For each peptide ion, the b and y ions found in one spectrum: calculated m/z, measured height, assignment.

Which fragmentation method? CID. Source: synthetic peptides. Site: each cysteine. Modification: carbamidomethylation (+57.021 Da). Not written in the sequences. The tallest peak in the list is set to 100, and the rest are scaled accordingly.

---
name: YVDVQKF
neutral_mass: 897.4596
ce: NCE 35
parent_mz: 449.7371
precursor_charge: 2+
data:
- [166.086, 51, "y1"]
- [263.139, 21, "b2"]
- [294.181, 11, "y2"]
- [367.198, 44, "b6++"]
- [422.240, 2, "y3"]
- [605.293, 20, "b5"]
- [636.335, 33, "y5"]
- [733.388, 100, "b6"]
- [735.404, 2, "y6"]

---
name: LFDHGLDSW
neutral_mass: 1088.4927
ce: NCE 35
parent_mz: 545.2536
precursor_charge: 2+
data:
- [205.097, 100, "y1"]
- [261.160, 2, "b2"]
- [292.129, 16, "y2"]
- [357.664, 2, "y6++"]
- [407.156, 6, "y3"]
- [415.177, 7, "y7++"]
- [443.209, 9, "b8++"]
- [488.712, 5, "y8++"]
- [513.246, 9, "b4"]
- [520.240, 1, "y4"]
- [570.267, 1, "b5"]
- [577.262, 1, "y5"]
- [683.351, 14, "b6"]
- [714.321, 1, "y6"]
- [798.378, 22, "b7"]
- [829.348, 10, "y7"]
- [885.410, 57, "b8"]
- [976.416, 2, "y8"]

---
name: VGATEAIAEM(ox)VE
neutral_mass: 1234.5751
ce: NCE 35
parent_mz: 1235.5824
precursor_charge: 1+
data:
- [523.207, 2, "y4"]
- [529.262, 3, "b6"]
- [594.244, 4, "y5"]
- [642.346, 13, "b7"]
- [707.328, 7, "y6"]
- [713.383, 8, "b8"]
- [778.365, 4, "y7"]
- [842.425, 20, "b9"]
- [907.408, 6, "y8"]
- [989.461, 51, "b10"]
- [1008.455, 2, "y9"]
- [1088.529, 100, "b11"]

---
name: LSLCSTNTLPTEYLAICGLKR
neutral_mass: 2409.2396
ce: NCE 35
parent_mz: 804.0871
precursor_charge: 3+
data:
- [474.238, 6, "b4"]
- [611.834, 3, "y10++"]
- [633.350, 3, "y5"]
- [710.884, 22, "y12++"]
- [746.434, 3, "y6"]
- [767.427, 42, "y13++"]
- [776.361, 4, "b7"]
- [817.950, 31, "y14++"]
- [874.972, 48, "y15++"]
- [877.408, 3, "b8"]
- [925.496, 55, "y16++"]
- [930.555, 4, "y8"]
- [990.492, 1, "b9"]
- [1049.027, 100, "y18++"]
- [1105.569, 19, "y19++"]
- [1149.085, 7, "y20++"]
- [1420.762, 4, "y12"]

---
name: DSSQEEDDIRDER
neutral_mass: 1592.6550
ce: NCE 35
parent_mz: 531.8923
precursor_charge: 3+
data:
- [175.119, 7, "y1"]
- [203.066, 8, "b2"]
- [288.148, 2, "y4++"]
- [290.098, 1, "b3"]
- [304.162, 18, "y2"]
- [344.690, 40, "y5++"]
- [402.204, 6, "y6++"]
- [418.157, 5, "b4"]
- [419.188, 3, "y3"]
- [459.717, 16, "y7++"]
- [524.239, 31, "y8++"]
- [547.199, 5, "b5"]
- [588.760, 82, "y9++"]
- [645.758, 7, "b11++"]
- [652.789, 46, "y10++"]
- [676.242, 2, "b6"]
- [688.374, 4, "y5"]
- [696.305, 100, "y11++"]
- [710.279, 1, "b12++"]
- [791.269, 2, "b7"]
- [803.401, 3, "y6"]
- [906.296, 5, "b8"]

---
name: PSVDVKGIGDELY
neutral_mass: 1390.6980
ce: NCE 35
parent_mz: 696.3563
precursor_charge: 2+
data:
- [284.160, 9, "b3"]
- [295.165, 16, "y2"]
- [398.732, 3, "b8++"]
- [399.187, 69, "b4"]
- [424.208, 4, "y3"]
- [484.756, 31, "b10++"]
- [497.266, 3, "y9++"]
- [498.256, 79, "b5"]
- [539.235, 4, "y4"]
- [549.277, 31, "b11++"]
- [554.780, 4, "y10++"]
- [596.256, 40, "y5"]
- [604.314, 4, "y11++"]
- [605.819, 61, "b12++"]
- [626.351, 32, "b6"]
- [647.830, 4, "y12++"]
- [683.372, 8, "b7"]
- [709.340, 3, "y6"]
- [766.362, 33, "y7"]
- [796.456, 100, "b8"]
- [853.478, 12, "b9"]
- [894.457, 56, "y8"]
- [968.505, 24, "b10"]
- [993.525, 60, "y9"]
- [1097.547, 49, "b11"]
- [1108.552, 33, "y10"]
- [1207.620, 27, "y11"]
- [1210.631, 19, "b12"]
- [1294.652, 12, "y12"]

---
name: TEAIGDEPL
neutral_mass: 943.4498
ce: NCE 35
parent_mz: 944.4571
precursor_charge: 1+
data:
- [302.135, 2, "b3"]
- [358.197, 1, "y3"]
- [415.219, 6, "b4"]
- [530.246, 6, "y5"]
- [587.267, 9, "b6"]
- [643.330, 29, "y6"]
- [714.367, 20, "y7"]
- [716.310, 100, "b7"]
- [813.362, 10, "b8"]

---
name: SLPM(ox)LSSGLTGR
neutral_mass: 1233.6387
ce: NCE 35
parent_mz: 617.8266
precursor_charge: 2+
data:
- [333.188, 1, "y3"]
- [503.294, 2, "y5"]
- [517.769, 100, "y10++"]
- [558.296, 2, "b5"]
- [590.326, 3, "y6"]
- [645.328, 2, "b6"]
- [677.358, 3, "y7"]
- [902.465, 1, "b9"]
- [1034.530, 3, "y10"]

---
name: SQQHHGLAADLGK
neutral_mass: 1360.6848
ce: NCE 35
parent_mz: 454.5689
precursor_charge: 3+
data:
- [147.113, 3, "y1"]
- [204.134, 5, "y2"]
- [216.098, 11, "b2"]
- [309.641, 4, "b5++"]
- [317.218, 74, "y3"]
- [338.152, 6, "b6++"]
- [344.156, 2, "b3"]
- [372.716, 2, "y8++"]
- [394.694, 22, "b7++"]
- [430.212, 17, "b8++"]
- [432.245, 10, "y4"]
- [441.246, 13, "y9++"]
- [465.731, 7, "b9++"]
- [481.215, 3, "b4"]
- [503.282, 8, "y5"]
- [509.775, 21, "y10++"]
- [523.244, 100, "b10++"]
- [574.320, 52, "y6"]
- [579.786, 8, "b11++"]
- [608.297, 19, "b12++"]
- [618.274, 7, "b5"]
- [675.296, 1, "b6"]
- [687.404, 4, "y7"]
- [744.425, 8, "y8"]
- [788.380, 1, "b7"]
- [881.484, 5, "y9"]

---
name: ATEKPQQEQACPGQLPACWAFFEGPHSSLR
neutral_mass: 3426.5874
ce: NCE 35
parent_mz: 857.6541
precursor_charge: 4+
data:
- [430.230, 2, "b4"]
- [456.725, 1, "b8++"]
- [462.267, 1, "y4"]
- [520.754, 3, "b9++"]
- [556.273, 6, "b10++"]
- [587.944, 4, "y15+++"]
- [588.793, 2, "y10++"]
- [636.288, 8, "b11++"]
- [655.341, 2, "b6"]
- [684.814, 2, "b12++"]
- [696.379, 2, "y6"]
- [713.325, 2, "b13++"]
- [719.683, 52, "y19+++"]
- [753.400, 4, "y7"]
- [773.026, 18, "y20+++"]
- [777.354, 8, "b14++"]
- [783.400, 4, "b7"]
- [796.705, 5, "y21+++"]
- [797.367, 3, "y13++"]
- [832.886, 2, "y14++"]
- [833.896, 19, "b15++"]
- [839.391, 5, "y22+++"]
- [881.412, 35, "y15++"]
- [882.443, 18, "y8"]
- [912.442, 4, "b8"]
- [937.954, 15, "y16++"]
- [967.778, 1, "y25+++"]
- [997.957, 1, "b18++"]
- [1000.129, 4, "y26+++"]
- [1001.983, 6, "y17++"]
- [1018.461, 1, "b27+++"]
- [1029.511, 2, "y9"]
- [1030.494, 9, "y18++"]
- [1040.501, 5, "b9"]
- [1042.827, 2, "y27+++"]
- [1047.471, 2, "b28+++"]
- [1079.020, 100, "y19++"]
- [1085.841, 1, "y28+++"]
- [1111.538, 6, "b10"]
- [1119.524, 1, "y29+++"]
- [1159.036, 13, "y20++"]
- [1176.580, 2, "y10"]
- [1194.554, 6, "y21++"]
- [1200.049, 1, "b21++"]
- [1258.583, 1, "y22++"]
- [1271.568, 9, "b11"]
- [1273.583, 3, "b22++"]

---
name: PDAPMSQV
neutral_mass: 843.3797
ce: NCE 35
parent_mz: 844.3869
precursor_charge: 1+
data:
- [284.124, 4, "b3"]
- [333.177, 6, "y3"]
- [381.177, 4, "b4"]
- [464.217, 5, "y4"]
- [512.217, 15, "b5"]
- [561.270, 100, "y5"]
- [599.249, 25, "b6"]
- [632.307, 32, "y6"]
- [727.308, 63, "b7"]